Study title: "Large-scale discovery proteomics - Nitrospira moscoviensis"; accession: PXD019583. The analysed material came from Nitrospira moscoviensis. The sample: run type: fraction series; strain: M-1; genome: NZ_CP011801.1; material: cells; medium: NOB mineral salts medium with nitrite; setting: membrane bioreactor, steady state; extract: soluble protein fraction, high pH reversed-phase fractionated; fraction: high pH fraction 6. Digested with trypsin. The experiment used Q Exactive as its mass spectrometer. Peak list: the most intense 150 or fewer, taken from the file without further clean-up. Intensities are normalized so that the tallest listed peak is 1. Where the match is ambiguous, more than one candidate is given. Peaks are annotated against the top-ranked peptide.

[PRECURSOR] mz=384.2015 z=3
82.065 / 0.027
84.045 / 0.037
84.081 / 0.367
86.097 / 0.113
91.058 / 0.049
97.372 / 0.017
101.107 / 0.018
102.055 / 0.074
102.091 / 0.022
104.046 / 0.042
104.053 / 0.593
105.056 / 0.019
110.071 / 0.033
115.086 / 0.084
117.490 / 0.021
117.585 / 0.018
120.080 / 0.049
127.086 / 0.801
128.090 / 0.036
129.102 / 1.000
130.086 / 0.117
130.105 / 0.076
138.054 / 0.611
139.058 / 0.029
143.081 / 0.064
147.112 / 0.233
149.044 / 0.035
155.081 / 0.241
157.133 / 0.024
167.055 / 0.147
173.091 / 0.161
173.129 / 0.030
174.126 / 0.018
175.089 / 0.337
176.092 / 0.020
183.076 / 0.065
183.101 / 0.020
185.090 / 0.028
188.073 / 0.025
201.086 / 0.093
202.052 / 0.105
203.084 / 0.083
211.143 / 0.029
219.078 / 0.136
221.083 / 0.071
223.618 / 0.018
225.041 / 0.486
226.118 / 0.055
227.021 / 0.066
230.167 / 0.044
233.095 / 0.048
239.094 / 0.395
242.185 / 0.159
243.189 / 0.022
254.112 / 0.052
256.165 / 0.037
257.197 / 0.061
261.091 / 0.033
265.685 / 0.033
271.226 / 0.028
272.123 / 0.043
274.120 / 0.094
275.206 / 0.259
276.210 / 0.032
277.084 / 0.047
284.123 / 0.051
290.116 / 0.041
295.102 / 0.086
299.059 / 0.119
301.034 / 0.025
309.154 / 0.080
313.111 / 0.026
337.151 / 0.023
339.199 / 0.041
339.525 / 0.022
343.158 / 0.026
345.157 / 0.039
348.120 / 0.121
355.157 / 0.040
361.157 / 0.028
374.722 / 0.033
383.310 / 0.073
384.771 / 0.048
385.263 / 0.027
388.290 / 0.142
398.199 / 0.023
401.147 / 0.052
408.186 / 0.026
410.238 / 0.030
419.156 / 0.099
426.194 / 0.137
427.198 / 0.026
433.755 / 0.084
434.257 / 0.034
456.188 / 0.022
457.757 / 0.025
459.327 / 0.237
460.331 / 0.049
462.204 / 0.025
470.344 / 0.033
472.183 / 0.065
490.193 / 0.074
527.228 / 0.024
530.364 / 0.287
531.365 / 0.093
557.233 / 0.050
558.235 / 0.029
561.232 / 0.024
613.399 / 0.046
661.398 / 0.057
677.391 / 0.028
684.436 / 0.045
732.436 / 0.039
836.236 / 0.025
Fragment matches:
147.11	y1 +K
275.21	y2 +K
388.29	y3 +L
459.33	y4 +A
230.17	y4(2+)
530.36	y5 +A
265.69	y5(2+)
661.40	y6 +M
732.44	y7 +A
219.08	b2 +AM[+15.9949]
348.12	b3 +E
419.16	b4 +A
490.19	b5 +A
129.10	y1-H2O
130.09	y1-NH3
257.20	y2-H2O
457.76	y9-H2O(2+)
155.08	b2-CH4SO
284.12	b3-CH4SO
355.16	b4-CH4SO
401.15	b4-H2O
426.19	b5-CH4SO
472.18	b5-H2O
557.23	b6-CH4SO
254.11	int. EAA-H2O
256.17	int. AAL
272.12	int. EAA
274.12	int. AAM
345.16	int. AAMA
84.05	immonium E-H2O
84.08	immonium K-NH3
86.10	immonium L/I
101.11	immonium K
102.06	immonium E
104.05	immonium M
105.06	immonium M M+1
130.11	y1-H2O M+1
276.21	y2 M+1
427.20	b5-CH4SO M+1
460.33	y4 M+1
531.37	y5 M+1
558.24	b6-CH4SO M+1
Proposed sequence: AM[+15.9949]EAAMAALKK
Reliability: 99%
Molecular formula: C48H87N13O15S2 | Theoretical neutral mass: 1149.5886 Da | Protein: Putative Tol-Pal system protein YbgF (Modular protein) (NITMOv2_3694, A0A0K2GGL8) | Position in protein: 156-166 | Organism: Nitrospira moscoviensis | Order not shown by the fragments: A1-M2